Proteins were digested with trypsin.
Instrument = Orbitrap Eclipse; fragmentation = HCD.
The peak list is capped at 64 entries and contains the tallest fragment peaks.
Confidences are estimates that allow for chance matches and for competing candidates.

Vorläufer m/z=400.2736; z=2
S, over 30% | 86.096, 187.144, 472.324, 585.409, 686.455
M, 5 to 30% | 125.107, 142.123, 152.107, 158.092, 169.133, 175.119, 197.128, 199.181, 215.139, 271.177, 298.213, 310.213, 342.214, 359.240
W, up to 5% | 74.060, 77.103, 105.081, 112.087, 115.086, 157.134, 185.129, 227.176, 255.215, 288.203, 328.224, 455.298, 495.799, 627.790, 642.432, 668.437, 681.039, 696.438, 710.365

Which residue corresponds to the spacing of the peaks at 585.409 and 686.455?
Gap of 101.046 observed, consistent with residue mass 101.048 for threonine (T).

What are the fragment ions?
T immonium 74.060, L/I immonium 86.096, R-NH3 immonium 112.087, int IA-CO 157.134, y1-NH3 158.092, y1 175.119, int IA 185.129, a2 187.144, b2-H2O 197.128, int LI-CO 199.181, b2 215.139, int LI 227.176, y2-NH3 271.177, y2 288.203, int LIA 298.213, b3-H2O 310.213, b3 328.224, y3-NH3 342.214, y3 359.240, y4-NH3 455.298, y4 472.324, y5 585.409, y6 686.455

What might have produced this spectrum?
LTLIALR - 99%

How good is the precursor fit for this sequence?
Theory gives m/z 400.2736; the error is then -0.1 ppm.